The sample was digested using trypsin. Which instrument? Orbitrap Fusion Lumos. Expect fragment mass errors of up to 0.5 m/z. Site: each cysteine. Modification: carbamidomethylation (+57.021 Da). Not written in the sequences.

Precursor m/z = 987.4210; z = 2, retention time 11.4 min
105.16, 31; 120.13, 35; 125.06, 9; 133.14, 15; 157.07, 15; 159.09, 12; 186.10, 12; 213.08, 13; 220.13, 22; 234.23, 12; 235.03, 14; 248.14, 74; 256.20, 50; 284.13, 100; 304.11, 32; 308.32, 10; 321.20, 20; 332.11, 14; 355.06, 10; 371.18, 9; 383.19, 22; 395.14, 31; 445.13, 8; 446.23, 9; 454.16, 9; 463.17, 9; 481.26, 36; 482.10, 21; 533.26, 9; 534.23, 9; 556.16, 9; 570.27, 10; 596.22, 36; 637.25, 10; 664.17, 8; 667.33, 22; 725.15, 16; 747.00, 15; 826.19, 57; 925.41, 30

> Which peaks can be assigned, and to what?
imm. F (120.13); imm. W (159.09); a2 (220.13); y2 (234.23); b2 (248.14); y3 (321.20); b3 (395.14); a4 (454.16); y4-18 or y8^2 (463.17); y4 (481.26); y5 (596.22); y6 (725.15); y13^2 (747.00); y7 (826.19); y8 (925.41)

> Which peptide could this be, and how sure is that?
SCFSPWVGQVTEDCSSK
ID confidence: 99%
Close rivals: n/a